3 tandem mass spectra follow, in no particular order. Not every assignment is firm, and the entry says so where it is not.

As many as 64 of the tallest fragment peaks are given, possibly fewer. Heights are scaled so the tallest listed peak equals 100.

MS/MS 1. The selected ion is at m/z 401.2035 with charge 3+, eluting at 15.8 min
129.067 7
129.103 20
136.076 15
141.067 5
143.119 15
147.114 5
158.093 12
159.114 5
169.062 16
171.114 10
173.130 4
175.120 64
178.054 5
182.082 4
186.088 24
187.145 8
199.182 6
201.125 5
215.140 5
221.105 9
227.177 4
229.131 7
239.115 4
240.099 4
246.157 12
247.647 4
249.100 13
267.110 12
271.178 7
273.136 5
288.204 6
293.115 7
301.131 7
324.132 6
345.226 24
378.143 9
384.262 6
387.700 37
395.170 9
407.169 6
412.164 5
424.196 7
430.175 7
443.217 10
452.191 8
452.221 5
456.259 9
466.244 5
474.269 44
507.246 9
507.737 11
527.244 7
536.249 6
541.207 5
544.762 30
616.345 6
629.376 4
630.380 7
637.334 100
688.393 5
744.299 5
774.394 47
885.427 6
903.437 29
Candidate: LGQEHYEVAR
Conf.: 0.99
Other contenders: none
Stretches of unproven order: none
Fragment ions: 175.120 (y1), 246.157 (y2), 345.226 (y3), 474.269 (y4), 637.334 (y5), 774.394 (y6), 387.700 (y6^2+), 903.437 (y7), 452.221 (y7^2+), 544.762 (y9^2+), 171.114 (b2), 158.093 (y1-17), 229.131 (y2-17), 456.259 (y4-18), 885.427 (y7-18), 443.217 (y7-18^2+), 507.246 (y8-18^2+), 507.737 (y8-17^2+), 536.249 (y9-17^2+), 143.119 (a2), 271.178 (a3), 186.088 (int GQ), 239.115 (int EH-28), 249.100 (int EH-18), 267.110 (int EH), 273.136 (int HY-28), 293.115 (int YE), 301.131 (int HY), 395.170 (int QEH), 412.164 (int EHY-18), 430.175 (int EHY), 452.191 (int GQEH), 136.076 (imm Y)

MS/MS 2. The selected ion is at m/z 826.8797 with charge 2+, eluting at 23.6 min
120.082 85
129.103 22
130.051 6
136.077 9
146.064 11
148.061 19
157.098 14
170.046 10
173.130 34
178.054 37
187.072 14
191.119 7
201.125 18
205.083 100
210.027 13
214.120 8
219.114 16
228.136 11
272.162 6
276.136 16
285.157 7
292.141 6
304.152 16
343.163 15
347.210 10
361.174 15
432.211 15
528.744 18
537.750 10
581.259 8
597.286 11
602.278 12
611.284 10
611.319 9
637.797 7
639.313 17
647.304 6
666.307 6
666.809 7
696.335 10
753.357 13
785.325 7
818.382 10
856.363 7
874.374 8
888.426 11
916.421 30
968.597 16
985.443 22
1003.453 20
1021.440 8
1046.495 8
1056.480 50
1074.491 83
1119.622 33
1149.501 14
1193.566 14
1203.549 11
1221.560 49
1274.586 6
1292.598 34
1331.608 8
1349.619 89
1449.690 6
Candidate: SIATEHGGYSAFAGVGE
Conf.: 0.99
Other contenders: none
Stretches of unproven order: S1-I2, T4-H6
Fragment ions: 148.061 (y1), 205.083 (y2), 304.152 (y3), 361.174 (y4), 432.211 (y5), 201.125 (b2), 272.162 (b3), 639.313 (b6), 696.335 (b7), 753.357 (b8), 916.421 (b9), 1003.453 (b10), 1074.491 (b11), 537.750 (b11^2+), 1221.560 (b12), 611.284 (b12^2+), 1292.598 (b13), 1349.619 (b14), 130.051 (y1-18), 187.072 (y2-18), 343.163 (y4-18), 985.443 (b10-18), 1056.480 (b11-18), 528.744 (b11-18^2+), 1203.549 (b12-18), 602.278 (b12-18^2+), 1274.586 (b13-18), 637.797 (b13-18^2+), 1331.608 (b14-18), 666.307 (b14-18^2+), 173.130 (a2), 611.319 (a6), 888.426 (a9), 1046.495 (a11), 1193.566 (a12), 129.103 (int GV-28), 157.098 (int GV), 191.119 (int AF-28), 214.120 (int GVG), 219.114 (int AF), 228.136 (int AGV), 276.136 (int FAG), 285.157 (int AGVG), 120.082 (imm F), 136.077 (imm Y), 666.809 (b14-18^2+ M+1)

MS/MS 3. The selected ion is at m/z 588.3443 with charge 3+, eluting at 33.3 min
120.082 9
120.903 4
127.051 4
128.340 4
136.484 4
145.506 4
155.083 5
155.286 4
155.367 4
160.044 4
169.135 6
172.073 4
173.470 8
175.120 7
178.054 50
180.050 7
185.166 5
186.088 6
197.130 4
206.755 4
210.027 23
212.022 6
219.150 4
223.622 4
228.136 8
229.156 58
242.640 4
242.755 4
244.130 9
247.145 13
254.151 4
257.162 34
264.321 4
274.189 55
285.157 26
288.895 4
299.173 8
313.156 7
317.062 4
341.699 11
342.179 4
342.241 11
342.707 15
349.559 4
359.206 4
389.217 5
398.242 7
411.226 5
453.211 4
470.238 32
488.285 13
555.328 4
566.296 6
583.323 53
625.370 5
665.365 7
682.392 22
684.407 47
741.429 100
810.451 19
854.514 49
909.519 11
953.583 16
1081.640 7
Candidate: [Carbamidomethyl]-NIGQIVQVIGPVVDVR
Conf.: 0.75
Other contenders: something unlisted (0.25)
Fragment ions: 175.120 (y1), 274.189 (y2), 389.217 (y3), 488.285 (y4), 684.407 (y6), 342.707 (y6^2+), 741.429 (y7), 854.514 (y8), 953.583 (y9), 1081.640 (y10), 172.073 (b1), 285.157 (b2), 342.179 (b3), 470.238 (b4), 583.323 (b5), 682.392 (b6), 810.451 (b7), 909.519 (b8), 453.211 (b4-17), 566.296 (b5-17), 665.365 (b6-17), 257.162 (a2), 555.328 (a5), 155.083 (int GP), 169.135 (int PV-28), 186.088 (int GQ), 197.130 (int PV), 228.136 (int VQ), 254.151 (int GPV), 299.173 (int IGQ), 398.242 (int GQIV), 411.226 (int PVVD)

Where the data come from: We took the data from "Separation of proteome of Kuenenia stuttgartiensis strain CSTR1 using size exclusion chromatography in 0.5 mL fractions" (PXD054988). This one is from Candidatus Kuenenia stuttgartensis. French press lysis, SEC (Superdex 200, 100 mM ammonium bicarbonate), GAPDH internal standard, DTT/IAA, trypsin digestion, C18 desalting, nano-LC-MS/MS on Orbitrap Fusion, 60 min gradient. Recorded for this sample: run type: fraction series; strain: CSTR1; material: cell extract; extract: size exclusion fraction F3 (0.5 mL); fraction: F3. The protein sample was treated with trypsin for digestion. MS instrument: Orbitrap Fusion | fragmentation: HCD.